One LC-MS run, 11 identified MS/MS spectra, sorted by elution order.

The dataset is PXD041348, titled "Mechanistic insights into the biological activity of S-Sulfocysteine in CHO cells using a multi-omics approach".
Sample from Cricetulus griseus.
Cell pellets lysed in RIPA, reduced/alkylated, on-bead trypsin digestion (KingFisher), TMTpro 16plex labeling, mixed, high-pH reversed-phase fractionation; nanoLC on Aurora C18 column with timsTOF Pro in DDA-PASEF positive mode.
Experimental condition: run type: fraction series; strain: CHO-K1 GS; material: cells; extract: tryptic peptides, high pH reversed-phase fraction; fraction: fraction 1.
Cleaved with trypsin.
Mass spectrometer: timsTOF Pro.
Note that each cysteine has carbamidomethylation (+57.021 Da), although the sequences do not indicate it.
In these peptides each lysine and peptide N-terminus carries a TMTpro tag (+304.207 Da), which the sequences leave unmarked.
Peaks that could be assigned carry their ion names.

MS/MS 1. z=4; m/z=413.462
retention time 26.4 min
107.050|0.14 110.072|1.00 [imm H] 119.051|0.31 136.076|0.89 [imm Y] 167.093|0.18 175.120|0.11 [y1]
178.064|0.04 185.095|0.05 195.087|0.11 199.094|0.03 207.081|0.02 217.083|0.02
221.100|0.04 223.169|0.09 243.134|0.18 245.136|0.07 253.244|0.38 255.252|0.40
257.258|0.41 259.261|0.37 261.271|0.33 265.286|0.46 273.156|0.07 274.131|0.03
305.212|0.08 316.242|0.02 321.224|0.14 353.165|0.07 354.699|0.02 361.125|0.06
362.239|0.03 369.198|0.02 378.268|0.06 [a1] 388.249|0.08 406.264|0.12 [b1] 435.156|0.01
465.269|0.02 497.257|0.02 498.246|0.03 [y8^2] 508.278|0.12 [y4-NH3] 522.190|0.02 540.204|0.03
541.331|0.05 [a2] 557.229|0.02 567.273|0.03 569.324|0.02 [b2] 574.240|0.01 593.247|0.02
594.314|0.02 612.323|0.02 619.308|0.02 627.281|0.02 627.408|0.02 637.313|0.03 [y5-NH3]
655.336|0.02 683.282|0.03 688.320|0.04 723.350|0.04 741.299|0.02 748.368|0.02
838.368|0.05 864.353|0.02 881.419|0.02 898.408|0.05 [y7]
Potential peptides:
#1 TYSPDEEGHRR	90%
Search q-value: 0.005

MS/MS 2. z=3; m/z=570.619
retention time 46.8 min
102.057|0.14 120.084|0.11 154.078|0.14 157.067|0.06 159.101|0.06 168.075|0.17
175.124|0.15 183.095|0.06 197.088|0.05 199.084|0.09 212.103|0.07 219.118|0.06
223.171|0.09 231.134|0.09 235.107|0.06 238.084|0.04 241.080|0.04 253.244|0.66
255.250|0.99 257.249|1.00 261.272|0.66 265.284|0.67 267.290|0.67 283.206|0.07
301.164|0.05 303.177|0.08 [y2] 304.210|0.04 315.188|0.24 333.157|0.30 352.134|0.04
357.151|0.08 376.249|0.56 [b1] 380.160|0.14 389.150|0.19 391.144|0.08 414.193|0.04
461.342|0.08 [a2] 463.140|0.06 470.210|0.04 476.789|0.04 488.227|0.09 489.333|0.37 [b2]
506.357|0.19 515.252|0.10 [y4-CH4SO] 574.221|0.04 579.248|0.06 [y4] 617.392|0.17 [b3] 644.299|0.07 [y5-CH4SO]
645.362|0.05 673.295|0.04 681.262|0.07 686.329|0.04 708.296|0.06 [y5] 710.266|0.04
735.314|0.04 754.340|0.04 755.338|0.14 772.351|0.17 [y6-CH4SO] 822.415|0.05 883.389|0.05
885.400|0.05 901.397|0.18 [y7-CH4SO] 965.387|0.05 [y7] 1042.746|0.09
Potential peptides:
#1 ALQQEQEM[+15.9949]EQR	90%
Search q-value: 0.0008

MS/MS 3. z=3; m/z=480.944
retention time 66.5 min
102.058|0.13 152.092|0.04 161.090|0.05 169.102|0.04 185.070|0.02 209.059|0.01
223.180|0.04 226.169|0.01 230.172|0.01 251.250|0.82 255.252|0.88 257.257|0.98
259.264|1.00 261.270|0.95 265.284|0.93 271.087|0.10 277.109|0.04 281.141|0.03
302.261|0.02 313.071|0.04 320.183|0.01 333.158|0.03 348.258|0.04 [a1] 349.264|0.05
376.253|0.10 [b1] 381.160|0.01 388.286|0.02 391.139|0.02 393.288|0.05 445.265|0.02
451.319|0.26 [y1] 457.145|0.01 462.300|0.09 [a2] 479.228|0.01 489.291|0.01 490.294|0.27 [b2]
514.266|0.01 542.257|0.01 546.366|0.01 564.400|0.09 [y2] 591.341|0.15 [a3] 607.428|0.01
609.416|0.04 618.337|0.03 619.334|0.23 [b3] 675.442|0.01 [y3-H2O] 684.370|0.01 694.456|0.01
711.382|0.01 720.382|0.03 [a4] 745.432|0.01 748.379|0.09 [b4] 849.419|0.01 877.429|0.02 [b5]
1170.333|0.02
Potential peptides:
#1 ANEEELK	98%
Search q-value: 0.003

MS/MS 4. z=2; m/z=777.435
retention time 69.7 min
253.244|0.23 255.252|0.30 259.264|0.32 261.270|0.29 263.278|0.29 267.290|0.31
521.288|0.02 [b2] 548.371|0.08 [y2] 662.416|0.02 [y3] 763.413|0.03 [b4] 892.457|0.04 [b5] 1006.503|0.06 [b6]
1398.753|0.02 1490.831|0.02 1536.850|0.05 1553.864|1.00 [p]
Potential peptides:
#1 TDLEENPK	90%
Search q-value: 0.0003

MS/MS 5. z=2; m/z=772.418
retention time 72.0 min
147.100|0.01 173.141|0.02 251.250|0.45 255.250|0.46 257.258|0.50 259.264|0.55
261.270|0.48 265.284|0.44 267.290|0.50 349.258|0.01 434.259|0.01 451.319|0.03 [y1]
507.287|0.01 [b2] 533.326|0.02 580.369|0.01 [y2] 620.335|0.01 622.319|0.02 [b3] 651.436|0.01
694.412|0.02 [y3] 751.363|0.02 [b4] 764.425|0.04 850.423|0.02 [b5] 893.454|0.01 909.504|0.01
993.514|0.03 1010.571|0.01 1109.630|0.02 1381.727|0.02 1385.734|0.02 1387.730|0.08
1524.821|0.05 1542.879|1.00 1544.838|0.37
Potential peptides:
#1 MADEVNEK	90%
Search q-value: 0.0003

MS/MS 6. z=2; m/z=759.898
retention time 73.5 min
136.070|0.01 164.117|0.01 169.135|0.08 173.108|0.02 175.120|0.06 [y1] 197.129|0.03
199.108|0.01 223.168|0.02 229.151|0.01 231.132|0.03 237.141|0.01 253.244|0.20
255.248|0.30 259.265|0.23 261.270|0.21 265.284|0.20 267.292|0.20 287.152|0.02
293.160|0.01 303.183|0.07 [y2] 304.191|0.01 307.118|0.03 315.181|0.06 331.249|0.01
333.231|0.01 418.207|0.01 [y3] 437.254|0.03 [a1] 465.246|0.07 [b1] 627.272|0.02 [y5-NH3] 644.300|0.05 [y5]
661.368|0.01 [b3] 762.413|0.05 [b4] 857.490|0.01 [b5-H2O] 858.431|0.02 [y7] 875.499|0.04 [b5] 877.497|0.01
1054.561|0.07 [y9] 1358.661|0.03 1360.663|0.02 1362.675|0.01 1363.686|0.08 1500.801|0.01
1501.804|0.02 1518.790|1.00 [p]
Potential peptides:
#1 CPVTIPEDQR	99%
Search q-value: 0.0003

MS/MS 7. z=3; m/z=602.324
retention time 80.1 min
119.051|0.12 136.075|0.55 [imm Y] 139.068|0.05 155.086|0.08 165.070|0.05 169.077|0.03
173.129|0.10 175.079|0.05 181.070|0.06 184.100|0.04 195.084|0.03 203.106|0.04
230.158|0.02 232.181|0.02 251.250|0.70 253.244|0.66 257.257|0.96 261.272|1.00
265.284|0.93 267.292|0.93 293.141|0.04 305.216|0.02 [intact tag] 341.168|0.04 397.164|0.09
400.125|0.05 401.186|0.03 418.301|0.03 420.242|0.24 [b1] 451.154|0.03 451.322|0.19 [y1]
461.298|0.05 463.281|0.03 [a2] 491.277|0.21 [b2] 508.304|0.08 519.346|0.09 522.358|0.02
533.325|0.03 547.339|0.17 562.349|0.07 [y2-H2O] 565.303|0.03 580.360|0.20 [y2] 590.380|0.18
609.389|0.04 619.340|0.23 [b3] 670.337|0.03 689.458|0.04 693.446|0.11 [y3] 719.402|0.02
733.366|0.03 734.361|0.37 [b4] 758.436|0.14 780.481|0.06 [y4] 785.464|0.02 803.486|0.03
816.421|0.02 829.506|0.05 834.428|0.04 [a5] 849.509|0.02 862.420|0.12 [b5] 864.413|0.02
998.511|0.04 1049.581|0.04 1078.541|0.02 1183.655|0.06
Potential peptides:
#1 DAQDQYSLEK	99%
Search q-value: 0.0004

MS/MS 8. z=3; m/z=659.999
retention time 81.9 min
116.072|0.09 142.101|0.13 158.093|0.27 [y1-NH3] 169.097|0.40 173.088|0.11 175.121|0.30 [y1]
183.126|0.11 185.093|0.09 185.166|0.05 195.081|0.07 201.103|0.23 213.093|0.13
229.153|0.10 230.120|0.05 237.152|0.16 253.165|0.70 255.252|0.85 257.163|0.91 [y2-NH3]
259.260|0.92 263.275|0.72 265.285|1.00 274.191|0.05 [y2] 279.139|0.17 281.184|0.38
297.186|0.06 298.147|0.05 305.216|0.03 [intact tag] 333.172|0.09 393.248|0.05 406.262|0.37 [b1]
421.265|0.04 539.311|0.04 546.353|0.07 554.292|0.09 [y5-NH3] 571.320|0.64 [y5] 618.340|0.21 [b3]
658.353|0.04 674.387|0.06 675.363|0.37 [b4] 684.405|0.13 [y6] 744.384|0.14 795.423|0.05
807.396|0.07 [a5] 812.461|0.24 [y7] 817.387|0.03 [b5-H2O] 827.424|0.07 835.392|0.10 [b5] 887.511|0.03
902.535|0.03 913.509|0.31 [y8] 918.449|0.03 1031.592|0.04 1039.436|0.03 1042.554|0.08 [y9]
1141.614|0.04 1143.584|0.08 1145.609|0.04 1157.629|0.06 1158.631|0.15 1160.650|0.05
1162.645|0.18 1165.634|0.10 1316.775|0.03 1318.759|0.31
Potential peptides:
#1 TPDGCTETQLPAEVR	99%
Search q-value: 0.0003

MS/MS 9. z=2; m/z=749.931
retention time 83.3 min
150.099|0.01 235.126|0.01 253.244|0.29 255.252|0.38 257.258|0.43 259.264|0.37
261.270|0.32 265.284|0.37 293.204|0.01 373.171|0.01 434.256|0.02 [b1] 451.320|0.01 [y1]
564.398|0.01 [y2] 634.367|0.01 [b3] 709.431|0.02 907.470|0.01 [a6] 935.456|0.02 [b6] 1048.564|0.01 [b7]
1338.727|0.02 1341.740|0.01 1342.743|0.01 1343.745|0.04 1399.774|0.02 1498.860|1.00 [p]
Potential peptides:
#1 ELSDGEIK	90%
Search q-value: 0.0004

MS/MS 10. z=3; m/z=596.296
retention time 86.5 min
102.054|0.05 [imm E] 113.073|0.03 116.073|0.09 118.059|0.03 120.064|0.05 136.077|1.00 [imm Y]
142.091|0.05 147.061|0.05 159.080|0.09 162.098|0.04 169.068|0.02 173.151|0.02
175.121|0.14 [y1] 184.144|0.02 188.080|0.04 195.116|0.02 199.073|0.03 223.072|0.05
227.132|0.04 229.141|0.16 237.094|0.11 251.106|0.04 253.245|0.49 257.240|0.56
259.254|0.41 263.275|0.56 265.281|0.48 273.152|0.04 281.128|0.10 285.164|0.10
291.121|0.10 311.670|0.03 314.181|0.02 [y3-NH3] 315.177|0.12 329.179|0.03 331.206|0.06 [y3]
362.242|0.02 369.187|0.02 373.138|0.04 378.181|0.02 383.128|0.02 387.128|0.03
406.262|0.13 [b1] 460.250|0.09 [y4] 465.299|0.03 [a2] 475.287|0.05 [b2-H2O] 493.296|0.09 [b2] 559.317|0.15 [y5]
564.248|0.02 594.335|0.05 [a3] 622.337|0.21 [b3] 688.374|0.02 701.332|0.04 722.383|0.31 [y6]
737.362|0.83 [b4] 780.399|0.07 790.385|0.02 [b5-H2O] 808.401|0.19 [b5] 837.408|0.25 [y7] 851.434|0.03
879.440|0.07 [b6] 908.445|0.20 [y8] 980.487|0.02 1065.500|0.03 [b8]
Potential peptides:
#1 TSEDAAADYVEGVR	99%
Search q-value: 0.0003

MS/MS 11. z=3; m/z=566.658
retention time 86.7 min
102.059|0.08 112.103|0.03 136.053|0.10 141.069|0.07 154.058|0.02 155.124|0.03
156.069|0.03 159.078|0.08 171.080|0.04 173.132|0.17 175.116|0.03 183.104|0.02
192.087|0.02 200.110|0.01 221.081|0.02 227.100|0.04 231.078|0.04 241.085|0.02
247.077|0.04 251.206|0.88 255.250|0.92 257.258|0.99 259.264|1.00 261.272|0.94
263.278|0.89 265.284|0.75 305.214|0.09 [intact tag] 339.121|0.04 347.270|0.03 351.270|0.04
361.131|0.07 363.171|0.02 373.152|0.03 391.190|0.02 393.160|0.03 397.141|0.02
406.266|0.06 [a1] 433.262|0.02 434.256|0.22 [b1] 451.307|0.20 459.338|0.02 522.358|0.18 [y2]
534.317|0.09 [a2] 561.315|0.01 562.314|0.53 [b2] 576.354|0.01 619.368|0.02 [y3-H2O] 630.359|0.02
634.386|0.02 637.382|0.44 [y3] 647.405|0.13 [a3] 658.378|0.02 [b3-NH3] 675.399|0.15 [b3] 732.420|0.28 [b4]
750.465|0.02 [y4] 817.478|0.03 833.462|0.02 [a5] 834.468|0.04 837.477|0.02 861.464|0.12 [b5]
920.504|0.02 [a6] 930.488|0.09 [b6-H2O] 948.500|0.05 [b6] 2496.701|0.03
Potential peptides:
#1 EQLGESIDAK	99%
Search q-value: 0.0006